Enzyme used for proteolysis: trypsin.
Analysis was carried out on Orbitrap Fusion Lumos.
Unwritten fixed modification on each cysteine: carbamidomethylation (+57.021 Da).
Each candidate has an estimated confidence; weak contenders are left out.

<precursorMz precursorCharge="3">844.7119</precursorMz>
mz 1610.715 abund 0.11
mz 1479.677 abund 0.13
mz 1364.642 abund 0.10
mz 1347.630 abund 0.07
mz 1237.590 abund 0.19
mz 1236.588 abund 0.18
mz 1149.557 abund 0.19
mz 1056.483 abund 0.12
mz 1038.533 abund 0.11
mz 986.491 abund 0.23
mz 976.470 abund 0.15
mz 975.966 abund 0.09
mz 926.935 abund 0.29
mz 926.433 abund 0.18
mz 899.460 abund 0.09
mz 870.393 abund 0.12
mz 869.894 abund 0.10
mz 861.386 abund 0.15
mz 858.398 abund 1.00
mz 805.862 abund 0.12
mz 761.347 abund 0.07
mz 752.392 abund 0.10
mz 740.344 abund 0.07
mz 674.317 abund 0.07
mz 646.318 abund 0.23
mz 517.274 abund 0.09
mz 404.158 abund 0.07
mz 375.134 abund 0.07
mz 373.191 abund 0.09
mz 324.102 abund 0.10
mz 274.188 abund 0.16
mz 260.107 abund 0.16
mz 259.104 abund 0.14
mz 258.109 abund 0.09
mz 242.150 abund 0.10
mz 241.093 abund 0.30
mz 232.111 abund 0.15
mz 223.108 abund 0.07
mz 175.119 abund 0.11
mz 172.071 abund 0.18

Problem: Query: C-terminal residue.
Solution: R, that is, arginine.

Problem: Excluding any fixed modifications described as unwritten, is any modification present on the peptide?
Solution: The answer is no.

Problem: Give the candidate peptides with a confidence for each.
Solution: NGSYCVLQMDQSYKPDENEVR
Match confidence: 99%
Runners-up: none

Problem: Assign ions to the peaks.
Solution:
- b2+, 172.071
- y1+, 175.119
- int. CV-CO, 232.111
- b3-H2O+, 241.093
- int. LQ, 242.150
- b3+, 259.104
- int. CV, 260.107
- y2+, 274.188
- int. YC, 324.102
- int. CVL, 373.191
- int. QMD, 375.134
- b4-H2O+, 404.158
- y4+, 517.274
- y5+, 646.318
- y11-NH3++, 674.317
- y12++, 740.344
- y6+, 761.347
- y13++, 805.862
- y7+, 858.398
- y14++, 869.894
- y14++ 13C, 870.393
- y15++, 926.433
- y15++ 13C, 926.935
- y16++, 975.966
- y16++ 13C, 976.470
- y8+, 986.491
- y9+, 1149.557
- y10+, 1236.588
- y10+ 13C, 1237.590
- y11-NH3+, 1347.630
- y11+, 1364.642
- y12+, 1479.677
- y13+, 1610.715

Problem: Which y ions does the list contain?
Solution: y1, y2, y4, y5, y6, y7, y8, y9, y10, y11, y12, y13, y14, y15 and y16.

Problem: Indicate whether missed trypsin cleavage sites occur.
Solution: No missed cleavages.

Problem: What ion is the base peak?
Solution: m/z 858.398 is assigned as y7+, that is, the last 7 residues (PDENEVR), charge 1+.